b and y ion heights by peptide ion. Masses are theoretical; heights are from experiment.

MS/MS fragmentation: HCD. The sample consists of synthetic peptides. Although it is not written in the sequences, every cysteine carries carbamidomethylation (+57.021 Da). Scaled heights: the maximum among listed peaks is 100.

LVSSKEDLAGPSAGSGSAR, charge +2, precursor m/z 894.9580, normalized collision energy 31
175.119	6	y1
213.160	18	b2
246.156	3	y2
300.192	4	b3
333.188	2	y3
387.224	3	b4
390.210	4	y4
477.242	3	y5
515.319	6	b5
534.263	13	y6
573.281	2	y13++
605.300	6	y7
644.361	12	b6
692.332	2	y8
701.850	13	y15++
745.366	10	y16++
759.388	17	b7
788.882	27	y17++
789.385	70	y9
838.416	7	y18++
846.406	100	y10
872.472	12	b8
917.444	73	y11
943.509	13	b9
1000.531	5	b10
1030.528	34	y12
1145.555	36	y13
1255.653	1	b13
1274.597	45	y14
1402.692	8	y15
1489.724	5	y16
1576.756	12	y17

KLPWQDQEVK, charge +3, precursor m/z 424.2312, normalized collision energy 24
147.113	20	y1
242.186	20	b2
246.181	14	y2
263.163	27	b4++
327.192	5	b5++
339.239	7	b3
375.224	8	y3
503.282	23	y4
515.254	28	y8++
525.318	15	b4
562.790	7	b9++
571.796	3	y9++
618.309	100	y5
746.368	22	y6

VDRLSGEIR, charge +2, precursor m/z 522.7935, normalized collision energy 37
175.119	76	y1
215.103	7	b2
288.203	38	y2
371.204	17	b3
379.196	4	b7++
415.746	100	y7++
473.259	7	y8++
474.267	11	y4
484.288	4	b4
561.299	38	y5
674.383	36	y6
757.384	81	b7
870.468	15	b8

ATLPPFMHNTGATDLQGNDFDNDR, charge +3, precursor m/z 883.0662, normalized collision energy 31
173.092	32	b2
175.119	41	y1
290.146	7	y2
404.189	47	y3
519.216	18	y4
666.284	50	y5
781.311	18	y6
895.354	16	y7
945.404	7	y17++
952.375	100	y8
1080.434	21	y9
1132.985	9	y20++
1181.511	46	y21++
1193.518	16	y10
1308.545	10	y11
1454.673	7	b14
1752.742	6	y16

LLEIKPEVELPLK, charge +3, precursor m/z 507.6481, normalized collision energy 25
147.113	5	y1
227.175	32	b2
260.197	1	y2
356.218	4	b3
357.250	8	y3
462.774	5	y8++
469.302	1	b4
470.334	3	y4
526.821	13	y9++
583.363	15	y10++
599.376	2	y5
631.374	1	b11++
647.884	100	y11++
687.916	1	b12++
698.445	2	y6
704.427	60	y12++
823.492	1	b7
827.487	1	y7
924.540	29	y8
1051.603	2	b9
1052.635	3	y9

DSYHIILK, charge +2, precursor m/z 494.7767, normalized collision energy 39
147.113	100	y1
203.066	6	b2
252.098	1	b4++
260.197	71	y2
312.216	9	y5++
373.281	13	y3
393.747	6	y6++
437.263	5	y7++
486.365	8	y4
503.188	49	b4
616.273	31	b5
623.424	7	y5
729.357	8	b6
786.487	2	y6
842.441	1	b7

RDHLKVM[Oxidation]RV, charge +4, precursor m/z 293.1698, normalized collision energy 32
118.086	3	y1
205.101	25	b3++
261.643	8	b4++
272.135	100	b2
274.187	24	y2
324.697	6	y5++
325.690	5	b5++
375.224	4	b6++
409.194	90	b3
421.223	16	y3
520.291	18	y4
522.278	26	b4
648.386	5	y5
650.373	3	b5

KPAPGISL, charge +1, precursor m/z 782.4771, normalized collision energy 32
219.134	6	y2
226.155	7	b2
297.192	22	b3
332.218	3	y3
389.239	1	y4
394.245	2	b4
451.266	4	b5
486.292	100	y5
557.329	14	y6
564.350	22	b6
651.382	8	b7
654.382	12	y7

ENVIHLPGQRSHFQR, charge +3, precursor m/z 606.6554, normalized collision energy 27
175.119	3	y1
244.093	18	b2
297.156	5	b5++
343.161	22	b3
456.245	3	b4
556.789	58	y9++
593.304	6	b5
613.331	43	y10++
681.861	100	y11++
706.388	7	b6
738.403	56	y12++
787.937	19	y13++
822.424	1	b14++

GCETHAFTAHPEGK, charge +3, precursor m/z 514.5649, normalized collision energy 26
147.113	6	y1
204.134	31	y2
218.059	38	b2
284.148	16	y5++
319.666	2	y6++
333.177	2	y3
347.102	9	b3
370.190	5	y7++
430.230	80	y4
443.725	5	y8++
448.150	5	b4
452.685	4	b8++
479.243	12	y9++
547.773	45	y10++
556.733	31	b10++
567.289	14	y5
585.209	5	b5
598.296	46	y11++
638.326	11	y6
656.246	6	b6
662.818	100	y12++
669.780	35	b12++
698.291	9	b13++
739.373	17	y7
803.314	7	b7
886.442	10	y8
904.362	6	b8
957.479	10	y9
975.399	23	b9
1112.458	2	b10

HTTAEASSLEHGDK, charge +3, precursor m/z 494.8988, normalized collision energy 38
147.113	28	y1
228.614	8	y4++
239.114	76	b2
319.161	57	y3
340.162	9	b3
349.677	7	y6++
393.193	44	y7++
411.199	56	b4
456.220	98	y4
540.241	100	b5
572.267	6	y11++
585.263	46	y5
611.278	49	b6
698.347	40	y6
785.379	46	y7
872.411	39	y8
943.448	17	y9